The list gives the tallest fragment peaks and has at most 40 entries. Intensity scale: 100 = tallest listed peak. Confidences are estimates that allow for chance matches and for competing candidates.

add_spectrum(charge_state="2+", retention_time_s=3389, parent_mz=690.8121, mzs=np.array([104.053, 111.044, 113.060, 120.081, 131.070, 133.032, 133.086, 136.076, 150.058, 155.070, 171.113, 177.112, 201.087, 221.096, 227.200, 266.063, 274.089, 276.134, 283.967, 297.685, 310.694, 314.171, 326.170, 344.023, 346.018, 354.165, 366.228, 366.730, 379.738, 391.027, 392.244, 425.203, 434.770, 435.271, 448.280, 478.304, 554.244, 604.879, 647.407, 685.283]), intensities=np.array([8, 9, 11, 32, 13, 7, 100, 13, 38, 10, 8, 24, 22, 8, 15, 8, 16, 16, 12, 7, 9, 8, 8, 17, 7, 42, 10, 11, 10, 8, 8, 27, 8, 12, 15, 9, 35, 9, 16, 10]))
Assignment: [Gln->pyro-Glu]-QELAEMIFQSAM
Certainty: 0.99
Next best: none found
Elemental formula: C60H93N13O20S2
Bond coverage: 6 of 11
Precursor neutral mass: 1379.610 Da
Peaks accounted for: b_3 (354.165); y_1 (150.058); b_5 (554.244); imm(F) (120.081); b_4 (425.203); b_6 (685.283); imm(M) (104.053); a_3 (326.170); internal-ELA (314.171); y_2 (221.096)

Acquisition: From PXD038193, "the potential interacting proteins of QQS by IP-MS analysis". The specimen is from Arabidopsis thaliana. Recorded for this sample: material: anthers; time: flower stage 12-15; genotype: wild type; extract: anti-FLAG immunoprecipitation. The digesting enzyme was trypsin. Mass spectrometer: LTQ. Fragmentation method: HCD.